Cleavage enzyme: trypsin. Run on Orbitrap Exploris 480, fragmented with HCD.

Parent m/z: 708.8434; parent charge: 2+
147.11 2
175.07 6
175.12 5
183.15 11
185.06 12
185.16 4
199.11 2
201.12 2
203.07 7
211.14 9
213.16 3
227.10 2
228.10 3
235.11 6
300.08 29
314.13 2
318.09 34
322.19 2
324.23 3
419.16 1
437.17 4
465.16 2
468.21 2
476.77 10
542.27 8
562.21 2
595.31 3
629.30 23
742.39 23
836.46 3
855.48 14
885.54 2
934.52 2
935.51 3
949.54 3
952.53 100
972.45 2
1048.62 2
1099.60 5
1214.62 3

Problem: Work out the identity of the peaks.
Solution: 175.12 y1 +R, 322.19 y2 +F, 542.27 y4 +GY, 629.30 y5 +S, 742.39 y6 +L, 855.48 y7 +L, 952.53 y8 +P, 476.77 y8^2, 1099.60 y9 +F, 1214.62 y10 +D, 203.07 b2 +DS, 318.09 b3 +D, 465.16 b4 +F, 562.21 b5 +P, 934.52 y8-18, 185.06 b2-18, 300.08 b3-18, 175.07 a2, 437.17 a4, 183.15 int. PL-28, 201.12 int. LS, 211.14 int. PL, 324.23 int. PLL

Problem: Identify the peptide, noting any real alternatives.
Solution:
  DSDFPLLSGYFR (0.99)

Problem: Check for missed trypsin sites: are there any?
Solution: It has none.